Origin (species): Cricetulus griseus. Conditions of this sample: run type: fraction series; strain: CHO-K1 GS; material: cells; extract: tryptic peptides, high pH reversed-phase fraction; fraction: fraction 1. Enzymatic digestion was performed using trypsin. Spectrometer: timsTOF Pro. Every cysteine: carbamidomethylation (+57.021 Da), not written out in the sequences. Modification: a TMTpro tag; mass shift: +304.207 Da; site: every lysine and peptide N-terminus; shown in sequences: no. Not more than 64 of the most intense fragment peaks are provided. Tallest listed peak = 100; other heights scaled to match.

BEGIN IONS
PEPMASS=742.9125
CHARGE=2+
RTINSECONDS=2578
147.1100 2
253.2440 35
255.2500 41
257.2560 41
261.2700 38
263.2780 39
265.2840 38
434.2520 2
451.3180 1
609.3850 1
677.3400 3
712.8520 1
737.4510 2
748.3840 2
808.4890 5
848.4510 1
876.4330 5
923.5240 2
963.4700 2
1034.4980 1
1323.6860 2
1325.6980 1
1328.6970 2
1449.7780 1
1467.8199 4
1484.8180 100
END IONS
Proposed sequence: EQDAQSAK
Est. probability: 90%
Chemical formula: C50[13C]14H107N13[15N]4O22 | Monoisotopic mass: 1483.8128 Da | Precursor mass error: -1.6 ppm | Bonds covered: 7 of 7 | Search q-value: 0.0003 | Protein's organism: Cricetulus griseus | Measured neutral mass: 1483.810 Da
Peaks accounted for: y1 at 451.3180, y3 at 609.3850, y4 at 737.4510, y5 at 808.4890, y6 at 923.5240, b1 at 434.2520, b3 at 677.3400, b4 at 748.3840, b5 at 876.4330, b6 at 963.4700, b7 at 1034.4980, precursor at 1484.8180